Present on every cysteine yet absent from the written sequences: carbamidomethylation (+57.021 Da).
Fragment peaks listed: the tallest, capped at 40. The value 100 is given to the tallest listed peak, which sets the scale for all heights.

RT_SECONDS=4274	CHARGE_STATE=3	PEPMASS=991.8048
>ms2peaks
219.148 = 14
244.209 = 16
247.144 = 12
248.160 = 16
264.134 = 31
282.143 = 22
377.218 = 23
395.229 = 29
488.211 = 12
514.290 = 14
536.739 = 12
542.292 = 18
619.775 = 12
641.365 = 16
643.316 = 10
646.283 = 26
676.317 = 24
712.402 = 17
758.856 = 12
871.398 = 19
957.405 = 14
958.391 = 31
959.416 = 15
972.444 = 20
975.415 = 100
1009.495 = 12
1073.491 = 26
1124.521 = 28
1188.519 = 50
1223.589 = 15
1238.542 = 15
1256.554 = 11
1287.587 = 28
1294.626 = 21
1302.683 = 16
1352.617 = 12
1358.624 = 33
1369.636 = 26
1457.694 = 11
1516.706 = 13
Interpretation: SPSPNYSNQPPSLFVAVDTTNNTM[Oxidation]FTK
ID confidence: near certain, 98%
Modified residues: oxidation on M24
Monoisotopic mass: 2972.3862 Da
Error: +2.1 ppm
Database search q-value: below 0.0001
Protein: ethanolamine kinase (EHI_152340, C4LSS1)
Organism: Entamoeba histolytica
Order not fixed by the main ion series: S1-Y6, S7-Q9, P10-S12, T23-M24, T26-K27
Annotated peaks: int FV-CO (219.148) | int FV (247.144) | y2 (248.160) | int PSP-H2O (264.134) | int PSP (282.143) | y3-H2O (377.218) | y3 (395.229) | int PPSLFV (641.365) | y5 (643.316) | b6 (646.283) | y7 (871.398) | b9-H2O (957.405) | b9-NH3 (958.391) | y8 (972.444) | b9 (975.415) | y9-CH4SO (1009.495) | y9 (1073.491) | y10-CH4SO (1124.521) | y10 (1188.519) | y11-CH4SO (1223.589) | b12-H2O (1238.542) | b12 (1256.554) | y11 (1287.587) | y12-CH4SO (1294.626) | b13-NH3 (1352.617) | y12 (1358.624) | b13 (1369.636) | y13 (1457.694) | b14 (1516.706)

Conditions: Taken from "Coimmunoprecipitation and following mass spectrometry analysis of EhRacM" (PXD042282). Species of origin: Entamoeba histolytica HM-1:IMSS. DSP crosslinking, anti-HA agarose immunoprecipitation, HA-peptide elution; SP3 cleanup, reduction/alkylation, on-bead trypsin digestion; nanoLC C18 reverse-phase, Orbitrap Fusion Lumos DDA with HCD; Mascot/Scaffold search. Recorded for this sample: strain: HM-1:IMSS; material: trophozoites; genotype: empty vector (pEhEx-HA mock); treatment: DSP crosslinking; medium: BIS medium; extract: anti-HA co-immunoprecipitation eluate. Peptides were produced with trypsin as the protease. Instrument = Orbitrap Fusion Lumos.